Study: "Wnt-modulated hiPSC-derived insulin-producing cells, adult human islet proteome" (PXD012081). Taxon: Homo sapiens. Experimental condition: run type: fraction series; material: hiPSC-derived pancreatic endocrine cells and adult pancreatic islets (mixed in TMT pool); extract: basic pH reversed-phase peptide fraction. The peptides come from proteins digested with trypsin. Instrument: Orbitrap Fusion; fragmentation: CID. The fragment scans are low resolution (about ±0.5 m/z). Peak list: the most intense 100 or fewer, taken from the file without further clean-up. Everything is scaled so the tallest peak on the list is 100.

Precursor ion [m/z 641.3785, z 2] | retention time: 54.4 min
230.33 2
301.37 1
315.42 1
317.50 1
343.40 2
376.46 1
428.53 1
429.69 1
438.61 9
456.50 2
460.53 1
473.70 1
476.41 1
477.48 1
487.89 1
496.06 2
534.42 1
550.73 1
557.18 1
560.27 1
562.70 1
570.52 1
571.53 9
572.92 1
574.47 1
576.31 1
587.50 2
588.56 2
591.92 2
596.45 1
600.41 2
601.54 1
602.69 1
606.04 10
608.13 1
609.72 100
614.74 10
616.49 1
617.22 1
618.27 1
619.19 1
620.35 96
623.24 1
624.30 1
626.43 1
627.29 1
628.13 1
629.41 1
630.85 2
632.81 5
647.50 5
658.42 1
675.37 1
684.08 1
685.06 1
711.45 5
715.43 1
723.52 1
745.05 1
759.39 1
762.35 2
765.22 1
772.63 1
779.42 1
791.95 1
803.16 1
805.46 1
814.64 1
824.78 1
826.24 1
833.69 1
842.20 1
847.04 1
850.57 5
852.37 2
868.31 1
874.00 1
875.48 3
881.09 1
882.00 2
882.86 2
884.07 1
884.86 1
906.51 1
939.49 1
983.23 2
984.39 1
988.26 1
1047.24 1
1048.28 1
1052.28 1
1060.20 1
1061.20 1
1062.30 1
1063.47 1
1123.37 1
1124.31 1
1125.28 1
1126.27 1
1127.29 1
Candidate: [+229.1629]-LIDSM[+15.9949]TK[+229.1629], probability 0.90
Calculated monoisotopic mass: 1280.7416 Da
Intensity explained: 8%
Cleavages seen: 2 of 6
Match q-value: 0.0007
Residues whose order the peaks leave open: I2-D3, S4-K7
Peak annotations: 711.45 -> y4 | 343.40 -> b1 | 571.53 -> b3 | 438.61 -> b2-H2O